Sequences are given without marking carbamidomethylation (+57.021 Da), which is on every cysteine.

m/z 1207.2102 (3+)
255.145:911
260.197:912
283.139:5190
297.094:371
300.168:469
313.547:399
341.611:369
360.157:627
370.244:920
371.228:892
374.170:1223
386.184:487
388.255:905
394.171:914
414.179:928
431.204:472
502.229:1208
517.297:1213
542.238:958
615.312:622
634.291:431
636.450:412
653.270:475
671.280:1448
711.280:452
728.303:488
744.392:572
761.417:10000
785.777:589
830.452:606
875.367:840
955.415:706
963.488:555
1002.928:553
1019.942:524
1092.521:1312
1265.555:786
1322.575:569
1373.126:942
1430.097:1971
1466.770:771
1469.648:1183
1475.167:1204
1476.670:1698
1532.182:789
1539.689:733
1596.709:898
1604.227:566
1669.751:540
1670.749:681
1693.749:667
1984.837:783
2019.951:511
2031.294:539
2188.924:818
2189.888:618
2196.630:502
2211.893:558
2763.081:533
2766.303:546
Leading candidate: PGQMQEGFGCAITNRFDQLFDDESDPFEQLK (0.99)
Source protein: SERPINE1 mRNA binding protein 1a (SERBP1, A0A671W122) | Organism: Sparus aurata | Residues the ladder does not order: P1-Q3, G9-D17, Q18-L19, E23-D25, P26-F27, L30-K31
Ion assignments: y6 at 761.417; b3 at 283.139; b25++ at 1430.097; b6 at 671.280; y9 at 1092.521; PFE internal at 374.170; y4 at 517.297; PFEQ internal at 502.229; y25++ at 1475.167; y12 at 1469.648; b5 at 542.238; y23++ at 1373.126; b4 at 414.179; y3-H2O at 370.244; y2 at 260.197; a3 at 255.145; y3 at 388.255; y3-NH3 at 371.228; b8 at 875.367; y26++ at 1539.689; b17++ at 955.415; y14-NH3 at 1693.749; DPF internal at 360.157; PFEQL internal at 615.312; y6-NH3 at 744.392; y11 at 1322.575; b7 at 728.303; a4 at 386.184; b6-H2O at 653.270; b7-NH3 at 711.280

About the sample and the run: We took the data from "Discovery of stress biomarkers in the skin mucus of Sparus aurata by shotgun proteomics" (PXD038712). The sample was prepared from Sparus aurata. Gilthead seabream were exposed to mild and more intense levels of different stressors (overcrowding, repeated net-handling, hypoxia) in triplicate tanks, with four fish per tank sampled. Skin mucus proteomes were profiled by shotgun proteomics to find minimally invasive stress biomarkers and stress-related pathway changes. Recorded for this sample: material: skin mucus; treatment: hypoxia. The protease here was trypsin. Acquisition was done on Q Exactive.